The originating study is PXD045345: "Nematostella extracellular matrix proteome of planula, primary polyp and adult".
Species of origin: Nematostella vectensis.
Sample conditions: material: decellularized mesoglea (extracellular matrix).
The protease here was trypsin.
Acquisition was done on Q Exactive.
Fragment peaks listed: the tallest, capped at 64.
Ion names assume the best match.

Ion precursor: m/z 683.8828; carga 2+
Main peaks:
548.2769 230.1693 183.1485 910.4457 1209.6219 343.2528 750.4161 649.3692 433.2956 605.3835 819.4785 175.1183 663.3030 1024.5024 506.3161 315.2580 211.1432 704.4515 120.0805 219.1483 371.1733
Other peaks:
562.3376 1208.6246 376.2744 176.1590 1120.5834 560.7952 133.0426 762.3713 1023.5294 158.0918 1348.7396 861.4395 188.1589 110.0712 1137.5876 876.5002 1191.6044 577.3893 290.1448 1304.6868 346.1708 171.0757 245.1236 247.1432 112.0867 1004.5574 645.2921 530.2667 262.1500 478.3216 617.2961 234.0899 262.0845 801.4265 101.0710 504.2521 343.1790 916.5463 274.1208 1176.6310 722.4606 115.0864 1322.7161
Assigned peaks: 175.12 -> y1 +R | 262.15 -> y2 +S | 548.28 -> y5 +GQT | 663.30 -> y6 +D | 762.37 -> y7 +V | 861.44 -> y8 +V | 1024.50 -> y9 +Y | 343.25 -> b1 +[+229.1629]-I | 506.32 -> b2 +Y | 605.38 -> b3 +V | 704.45 -> b4 +V | 819.48 -> b5 +D | 876.50 -> b6 +G | 1004.56 -> b7 +Q | 158.09 -> y1-NH3 | 245.12 -> y2-NH3 | 346.17 -> y3-NH3 | 530.27 -> y5-H2O | 645.29 -> y6-H2O | 315.26 -> a1 | 478.32 -> a2 | 577.39 -> a3 | 101.07 -> imm. Q | 112.09 -> imm. R-NH3 | 230.17 -> cleaved tag
Proposed peptides: {"[+229.1629]-IYVVDGQTSR": "confident, 99%"}
Mods: a TMT 6/10/11-plex tag on the N-terminus | Chemical formula: C57[13C]4H100N15[15N]O19 | Theoretical neutral mass: 1365.7455 Da | Precursor mass error: +4.0 ppm | Matched intensity: 50% | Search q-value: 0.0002 | Protein: Uncharacterized protein (NEMVEDRAFT_v1g245614, A7SJ78) | Position in protein: 382-391 | Precursor neutral mass: 1365.751 Da | Stretches of unproven order: none